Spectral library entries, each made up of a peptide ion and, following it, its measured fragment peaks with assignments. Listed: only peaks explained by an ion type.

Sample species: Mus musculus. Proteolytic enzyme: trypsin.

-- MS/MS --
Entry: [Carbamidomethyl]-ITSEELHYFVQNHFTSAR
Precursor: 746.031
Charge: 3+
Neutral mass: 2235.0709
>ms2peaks
101.071 5.6 <Imm-Q> | 110.072 19.5 <Imm-H> | 120.081 13.1 <Imm-F> | 136.076 13.8 <Imm-Y> | 143.118 100.0 <a1> | 175.119 10.4 <y1> | 217.082 2.8 <internal-SE> | 244.165 14.2 <a2> |
251.150 3.9 <internal-LH> | 254.149 4.1 <b2-H2O> | 272.160 8.1 <b2> | 273.133 3.2 <internal-HY-CO> | 301.128 4.2 <internal-HY> | 333.189 2.7 <y3> | 341.182 2.7 <b3-H2O> | 346.125 5.5 <internal-SEE> |
359.685 4.0 <y6(2+)> | 434.235 7.9 <y4> | 447.175 2.8 <internal-TSEE> | 472.218 2.9 <y8-NH3(2+)> | 581.304 10.3 <y5> | 617.281 3.5 <b5> | 685.336 6.4 <y11(2+)> | 718.362 7.6 <y6> |
753.864 13.8 <y12(2+)> | 810.407 4.7 <y13(2+)> | 832.401 9.4 <y7> | 874.929 3.7 <y14(2+)> | 939.456 3.5 <y15(2+)> | 960.467 13.6 <y8> | 974.448 4.2 <y16-NH3(2+)> | 982.965 19.8 <y16(2+)> |
1024.488 2.8 <y17-H2O(2+)> | 1024.981 5.0 <y17-NH3(2+)> | 1033.489 19.7 <y17(2+)> | 1059.535 10.4 <y9> | 1189.586 3.2 <y10-NH3> | 1206.601 19.1 <y10> | 1369.662 16.4 <y11> | 1506.732 4.0 <y12>
Match confidence: highly likely

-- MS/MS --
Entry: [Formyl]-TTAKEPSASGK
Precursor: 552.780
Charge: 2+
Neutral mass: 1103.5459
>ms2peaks
129.102 100.0 <y1-H2O> | 130.086 14.5 <y1-NH3> | 147.113 12.5 <y1> | 185.092 8.7 <internal-PS> | 186.123 3.9 <y2-H2O> | 200.140 8.8 <internal-AK> | 203.102 5.8 <a2> | 204.134 13.0 <y2> |
213.088 17.7 <b2-H2O> | 231.098 16.1 <b2> | 256.128 7.5 <internal-PSA> | 284.125 12.8 <b3-H2O> | 291.167 18.6 <y3> | 343.163 3.8 <internal-PSAS> | 362.205 6.8 <y4> | 402.218 8.1 <y8(2+)> |
449.235 6.9 <y5> | 488.259 4.6 <y10(2+)> | 528.279 8.5 <y6-H2O> | 541.263 7.1 <b5-H2O> | 543.775 18.3 <precursor-H2O(2+)> | 546.288 76.9 <y6> | 559.269 18.7 <b5> | 657.318 23.9 <y7-H2O> |
675.330 36.4 <y7> | 803.426 26.5 <y8> | 814.389 5.2 <b8> | 874.459 7.9 <y9>
Match confidence: highly likely

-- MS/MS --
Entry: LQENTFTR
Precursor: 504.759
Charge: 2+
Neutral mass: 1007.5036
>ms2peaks
101.071 5.8 <Imm-Q> | 102.055 4.3 <Imm-E> | 112.087 4.1 <Imm-R-NH3> | 120.081 10.4 <Imm-F> | 158.092 7.0 <y1-NH3> | 175.119 29.1 <y1> | 225.123 11.2 <b2-NH3> | 242.149 22.3 <b2> |
258.106 4.0 <internal-QE> | 259.138 3.5 <y2-NH3> | 276.166 11.2 <y2> | 423.235 11.3 <y3> | 439.211 29.7 <y7-H2O(2+)> | 496.249 6.5 <precursor-NH3(2+)> | 524.281 12.4 <y4> | 621.297 4.9 <y5-NH3> |
638.325 30.5 <y5> | 749.355 10.2 <y6-H2O> | 750.341 5.7 <y6-NH3> | 767.367 100.0 <y6> | 877.407 3.5 <y7-H2O> | 878.400 26.2 <y7-NH3> | 895.425 29.9 <y7>
Match confidence: almost certain